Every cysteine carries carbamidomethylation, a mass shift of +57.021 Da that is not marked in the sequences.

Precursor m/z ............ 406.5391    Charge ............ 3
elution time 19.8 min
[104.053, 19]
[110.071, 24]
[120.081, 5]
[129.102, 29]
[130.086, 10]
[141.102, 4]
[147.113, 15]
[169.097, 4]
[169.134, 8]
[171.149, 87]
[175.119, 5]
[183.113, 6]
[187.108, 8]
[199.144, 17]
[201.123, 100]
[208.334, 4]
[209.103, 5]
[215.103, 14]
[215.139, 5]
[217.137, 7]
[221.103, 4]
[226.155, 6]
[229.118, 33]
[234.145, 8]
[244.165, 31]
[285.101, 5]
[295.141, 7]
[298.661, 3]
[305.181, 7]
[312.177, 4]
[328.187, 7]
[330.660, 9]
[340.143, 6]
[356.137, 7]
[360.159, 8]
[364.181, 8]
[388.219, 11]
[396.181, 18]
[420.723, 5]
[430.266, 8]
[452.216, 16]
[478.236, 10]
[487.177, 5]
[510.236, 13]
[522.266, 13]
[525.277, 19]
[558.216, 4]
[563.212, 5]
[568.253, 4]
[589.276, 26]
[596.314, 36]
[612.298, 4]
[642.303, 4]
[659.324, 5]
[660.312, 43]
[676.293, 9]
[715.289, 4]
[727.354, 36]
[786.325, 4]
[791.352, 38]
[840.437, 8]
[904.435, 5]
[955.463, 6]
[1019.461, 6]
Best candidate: VVDLMAHM(ox)ASK
Match confidence: high
Alternatives: n/a
Modified residues: oxidation on M8
Theoretical neutral mass: 1216.5944 Da
Intensity explained: 82%
Bond coverage: 9 of 10
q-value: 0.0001
Protein match: Glyceraldehyde-3-phosphate dehydrogenase (GAPDH, P04406)
Organism: Homo sapiens
Order taken from the database: none
Explained peaks: {"y(1)": 147.113, "y(2)": 234.145, "y(3)": 305.181, "y(4)": 452.216, "y(5)": 589.276, "y(5)++": 295.141, "y(6)": 660.312, "y(6)++": 330.660, "y(7)": 791.352, "y(7)++": 396.181, "y(8)": 904.435, "y(9)": 1019.461, "y(9)++": 510.236, "b(2)": 199.144, "y(1)-H2O": 129.102, "y(1)-NH3": 130.086, "y(4)-CH4SO": 388.219, "y(5)-CH4SO": 525.277, "y(6)-CH4SO": 596.314, "y(6)-H2O": 642.303, "y(6)-CH4SO++": 298.661, "y(7)-CH4SO": 727.354, "y(7)-CH4SO++": 364.181, "y(8)-CH4SO": 840.437, "y(9)-CH4SO": 955.463, "y(9)-CH4SO++": 478.236, "a(2)": 171.149, "internal-VD-CO": 187.108, "internal-DL-CO": 201.123, "internal-AH": 209.103, "internal-VD": 215.103, "internal-DL": 229.118, "internal-HM(ox)": 285.101, "internal-VDL": 328.187, "internal-MAH": 340.143, "internal-AHM(ox)": 356.137, "internal-DLM": 360.159, "internal-MAHM(ox)": 487.177, "immonium M": 104.053, "immonium H": 110.071}

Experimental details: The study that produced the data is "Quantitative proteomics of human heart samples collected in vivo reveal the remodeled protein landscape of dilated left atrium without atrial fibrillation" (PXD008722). Organism: Homo sapiens. Experimental condition: material: right atrium biopsy; clinical group: mitral valve regurgitation; fraction: 7. The protease used was trypsin. Spectra were acquired by HCD fragmentation; the instrument was Q Exactive.